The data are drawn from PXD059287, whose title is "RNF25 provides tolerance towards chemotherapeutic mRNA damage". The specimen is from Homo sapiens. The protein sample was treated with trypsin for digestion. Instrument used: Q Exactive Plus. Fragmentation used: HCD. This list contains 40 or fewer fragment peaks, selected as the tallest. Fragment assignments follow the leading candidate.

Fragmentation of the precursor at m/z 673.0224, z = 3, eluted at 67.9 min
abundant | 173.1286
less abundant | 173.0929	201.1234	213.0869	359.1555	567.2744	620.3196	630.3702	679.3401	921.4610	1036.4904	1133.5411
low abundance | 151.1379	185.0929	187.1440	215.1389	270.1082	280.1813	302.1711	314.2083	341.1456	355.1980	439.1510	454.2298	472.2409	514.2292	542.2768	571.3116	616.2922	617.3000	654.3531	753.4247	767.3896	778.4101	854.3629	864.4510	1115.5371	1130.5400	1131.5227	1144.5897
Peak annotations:
151.1379	y1
280.1813	y2
620.3196	y5
767.3896	y6
921.4610	y8
1036.4904	y9
1133.5411	y10
567.2744	y10^2
201.1234	b2
314.2083	b3
1115.5371	y10-18
654.3531	b7-18
173.1286	a2
173.0929	internal TA
185.0929	internal PD-28
187.1440	internal LT-28
213.0869	internal PD
215.1389	internal LT
270.1082	internal PDG
341.1456	internal PQD
359.1555	internal TAAD
514.2292	internal PDGPF
Best match: TVLTAADVLPDGPFPQDEK[Label:2H(4)] (99%)
Modifications: a SILAC label on K19
Formula: C90H137[2H]4N21O31
Precursor mass error: +5.0 ppm
Bonds covered: 9 of 18
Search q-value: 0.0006
Source protein: Coiled-coil domain-containing protein 134 (CCDC134, Q9H6E4)
Protein positions: 82-100